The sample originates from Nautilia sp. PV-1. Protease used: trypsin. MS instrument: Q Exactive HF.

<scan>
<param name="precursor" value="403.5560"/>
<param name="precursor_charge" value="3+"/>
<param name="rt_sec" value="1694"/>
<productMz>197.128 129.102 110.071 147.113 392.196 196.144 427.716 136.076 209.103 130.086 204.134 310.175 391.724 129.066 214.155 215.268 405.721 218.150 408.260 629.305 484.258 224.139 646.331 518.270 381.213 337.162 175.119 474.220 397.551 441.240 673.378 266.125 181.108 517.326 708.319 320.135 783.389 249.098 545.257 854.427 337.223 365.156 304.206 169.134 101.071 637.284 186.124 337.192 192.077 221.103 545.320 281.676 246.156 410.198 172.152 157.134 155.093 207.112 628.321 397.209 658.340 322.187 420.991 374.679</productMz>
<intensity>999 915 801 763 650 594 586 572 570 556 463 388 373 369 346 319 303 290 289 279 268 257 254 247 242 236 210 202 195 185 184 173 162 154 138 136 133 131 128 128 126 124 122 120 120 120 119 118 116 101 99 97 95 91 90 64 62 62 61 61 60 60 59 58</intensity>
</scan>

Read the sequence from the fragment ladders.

With a charge of 3+, the precursor at m/z 403.5560 amounts to 1207.646 Da as a neutral molecule.

y series, reading in from the C-terminus, initial value water plus a proton (19.018):
y1 147.113: +128.095 = K
y2 310.175: +163.062 = Y
y3 381.213: +71.038 = A
y4 518.270: +137.057 = H
y5 646.331: +128.061 = Q
y6 783.389: +137.058 = H
y7 854.427: +71.038 = A
From the final y ion to the whole peptide (MH+): 354.23 = a stretch that the mass alone does not identify

Combined: [354.23]AHQHAYK. These steps give only the mass of each gap.

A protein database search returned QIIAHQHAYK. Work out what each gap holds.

QII accounts for the 354.23 gap (calc. 354.227).
The peptide's calculated mass is 1207.646 Da.

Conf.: very high, 99%
Identified fragments:
y1	147.113
y2	310.175
y3	381.213
y4	518.270
y5	646.331
y6	783.389
y6^2	392.196
y7	854.427
y7^2	427.716
y8^2	484.258
y1-H2O	129.102
y1-NH3	130.086
y5-NH3	629.305
b2-H2O	224.139
b3-H2O	337.223
b4-H2O	408.260
b5-H2O	545.320
b6-H2O	673.378
b6-H2O^2	337.192
b7-H2O^2	405.721
b8-H2O^2	441.240
a1	101.071
a2	214.155
precursor-H2O^3	397.551
AH-CO internal	181.108
AH internal	209.103
HQ internal	266.125
IAH internal	322.187
AHQ internal	337.162
AHQH internal	474.220
Imm-H	110.071
Imm-Y	136.076